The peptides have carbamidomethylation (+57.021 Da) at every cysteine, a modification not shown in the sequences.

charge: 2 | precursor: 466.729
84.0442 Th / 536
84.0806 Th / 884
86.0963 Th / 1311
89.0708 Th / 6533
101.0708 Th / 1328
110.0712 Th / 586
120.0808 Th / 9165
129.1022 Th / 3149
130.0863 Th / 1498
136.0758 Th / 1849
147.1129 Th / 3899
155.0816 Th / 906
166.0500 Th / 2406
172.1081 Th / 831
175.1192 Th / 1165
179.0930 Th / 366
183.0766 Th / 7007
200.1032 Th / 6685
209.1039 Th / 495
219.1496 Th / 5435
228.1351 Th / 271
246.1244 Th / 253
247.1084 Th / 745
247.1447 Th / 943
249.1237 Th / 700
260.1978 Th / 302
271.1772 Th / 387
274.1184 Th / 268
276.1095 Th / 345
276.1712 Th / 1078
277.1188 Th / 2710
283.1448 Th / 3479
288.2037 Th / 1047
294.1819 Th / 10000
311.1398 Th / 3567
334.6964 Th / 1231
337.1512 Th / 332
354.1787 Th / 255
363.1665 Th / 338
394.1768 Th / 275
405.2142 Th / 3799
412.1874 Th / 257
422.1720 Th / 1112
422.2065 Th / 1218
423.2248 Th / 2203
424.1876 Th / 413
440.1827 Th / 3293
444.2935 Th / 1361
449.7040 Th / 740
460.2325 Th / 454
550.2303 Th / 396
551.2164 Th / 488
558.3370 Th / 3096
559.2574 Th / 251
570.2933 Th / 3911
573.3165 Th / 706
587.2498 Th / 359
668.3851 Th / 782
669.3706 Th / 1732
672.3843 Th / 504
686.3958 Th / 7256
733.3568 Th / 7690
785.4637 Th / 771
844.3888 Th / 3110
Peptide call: AQYFEFK
Confidence: 99%
Chemical formula: C46H61N9O12 | Theoretical neutral mass: 931.4440 Da | Bonds covered: 5 of 6
Identified fragments:
mz,ion
147.11,y1
294.18,y2
423.22,y3
570.29,y4
733.36,y5
200.10,b2
363.17,b3
129.10,y1-H2O
130.09,y1-NH3
276.17,y2-H2O
405.21,y3-H2O
844.39,y6-NH3
422.21,y6-H2O++
183.08,b2-NH3
172.11,a2
249.12,int FE-CO
277.12,int FE
283.14,int YF-CO
311.14,int YF
422.17,int YFE-H2O
424.19,int FEF
440.18,int YFE
587.25,int YFEF
84.04,immonium E-H2O
84.08,immonium K-NH3
101.07,immonium Q
120.08,immonium F
136.08,immonium Y

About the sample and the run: The sample analysed here came from Prevotella intermedia ATCC 25611 = DSM 20706. Cells lysed and fractionated; SDS-PAGE into 12 gel segments, in-gel trypsin digestion; Dionex UHPLC with Orbitrap Fusion Lumos, FAIMS, HCD/CID/ETD/EThcD. Experimental condition: strain: ATCC 25611. Proteins were proteolysed with trypsin. The instrument in this experiment was Orbitrap Fusion Lumos.